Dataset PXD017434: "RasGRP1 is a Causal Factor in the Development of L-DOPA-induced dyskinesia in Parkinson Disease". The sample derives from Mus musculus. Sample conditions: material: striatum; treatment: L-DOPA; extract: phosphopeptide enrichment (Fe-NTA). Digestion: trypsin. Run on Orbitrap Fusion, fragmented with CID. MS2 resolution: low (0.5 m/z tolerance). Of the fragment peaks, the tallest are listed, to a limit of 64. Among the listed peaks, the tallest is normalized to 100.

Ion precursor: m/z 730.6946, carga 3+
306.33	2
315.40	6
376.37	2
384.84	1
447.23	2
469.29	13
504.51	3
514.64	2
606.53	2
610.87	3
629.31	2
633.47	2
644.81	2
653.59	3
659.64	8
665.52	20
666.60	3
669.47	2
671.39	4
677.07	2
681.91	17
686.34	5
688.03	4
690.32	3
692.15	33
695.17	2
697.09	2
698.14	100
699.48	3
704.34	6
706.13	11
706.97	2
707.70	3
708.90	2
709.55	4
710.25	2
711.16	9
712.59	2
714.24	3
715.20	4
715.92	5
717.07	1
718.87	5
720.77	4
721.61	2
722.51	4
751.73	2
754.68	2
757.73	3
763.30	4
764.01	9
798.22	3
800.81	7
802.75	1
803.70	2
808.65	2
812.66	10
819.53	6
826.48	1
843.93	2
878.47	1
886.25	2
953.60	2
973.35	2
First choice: [+229.1629]-VAS[+79.9663]PSQGQVGS[+79.9663]SSPK[+229.1629]R
Estimated confidence: tentative, 40%
Other contenders: [+229.1629]-VAS[+79.9663]PSQGQVGSSS[+79.9663]PK[+229.1629]R (doubtful, 35%); [+229.1629]-VAS[+79.9663]PSQGQVGSS[+79.9663]SPK[+229.1629]R (doubtful, 10%)
Same sequence; the site is what is uncertain.
Protein: Plakophilin-4 (Pkp4, Q68FH0) | Residues: 324-339 | Organism: Mus musculus | Neutral mass: 2189.062 Da
Fragment matches under the best match: 764.01 -> y12 2+ | 812.66 -> y13 2+ +P | 610.87 -> b10 2+ | 699.48 -> y4-NH3 | 671.39 -> y11-H3PO4 2+ | 469.29 -> b3-H3PO4 | 698.14 -> precursor-H3PO4 3+